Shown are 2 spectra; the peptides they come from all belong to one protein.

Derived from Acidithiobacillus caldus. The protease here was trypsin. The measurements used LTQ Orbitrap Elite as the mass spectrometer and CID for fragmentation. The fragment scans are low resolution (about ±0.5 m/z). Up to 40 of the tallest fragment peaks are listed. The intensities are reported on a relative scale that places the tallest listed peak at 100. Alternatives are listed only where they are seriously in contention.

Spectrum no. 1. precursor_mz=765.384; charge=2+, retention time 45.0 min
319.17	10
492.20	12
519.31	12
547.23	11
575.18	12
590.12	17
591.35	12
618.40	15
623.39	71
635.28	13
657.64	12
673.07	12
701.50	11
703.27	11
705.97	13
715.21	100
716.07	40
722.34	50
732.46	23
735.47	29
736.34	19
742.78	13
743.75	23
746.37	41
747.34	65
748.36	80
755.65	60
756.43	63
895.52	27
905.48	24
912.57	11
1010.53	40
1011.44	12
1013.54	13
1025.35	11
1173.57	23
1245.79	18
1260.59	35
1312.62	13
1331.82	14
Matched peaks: 319.17 y3, 492.20 a5, 519.31 y5, 618.40 y6, 635.28 b6, 705.97 y13-H2O(2+), 715.21 y13(2+), 732.46 y7, 756.43 prec-H2O(2+), 895.52 y8, 1010.53 y9, 1173.57 y10, 1260.59 y11, 1312.62 b12
What it could be:
* TPASYDYNVTVTAK (confidence 99%)

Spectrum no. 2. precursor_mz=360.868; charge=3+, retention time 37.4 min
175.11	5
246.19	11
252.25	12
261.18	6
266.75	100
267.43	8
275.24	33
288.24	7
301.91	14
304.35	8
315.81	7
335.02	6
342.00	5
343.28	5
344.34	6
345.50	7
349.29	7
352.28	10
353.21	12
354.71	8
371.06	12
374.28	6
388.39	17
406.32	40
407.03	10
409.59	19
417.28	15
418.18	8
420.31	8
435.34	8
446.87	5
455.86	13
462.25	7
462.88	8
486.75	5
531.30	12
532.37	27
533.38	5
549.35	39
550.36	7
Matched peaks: 175.11 y1, 266.75 y4(2+), 275.24 b5(2+), 288.24 y2, 388.39 b7-H2O(2+), 417.28 y3-H2O, 420.31 b4, 435.34 y3, 531.30 b5-H2O, 532.37 y4, 533.38 y4 iso1, 549.35 b5, 550.36 b5 iso1
What it could be:
* KYAGEPFLR (confidence 99%)

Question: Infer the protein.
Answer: Fructose-1,6-bisphosphate aldolase (BAE27_14750, A0A1E7YIX5).

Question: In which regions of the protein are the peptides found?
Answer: KYAGEPFLR (55-63), TPASYDYNVTVTAK (114-127).

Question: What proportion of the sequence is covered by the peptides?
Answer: They account for 23 of the protein's 356 residues (6%).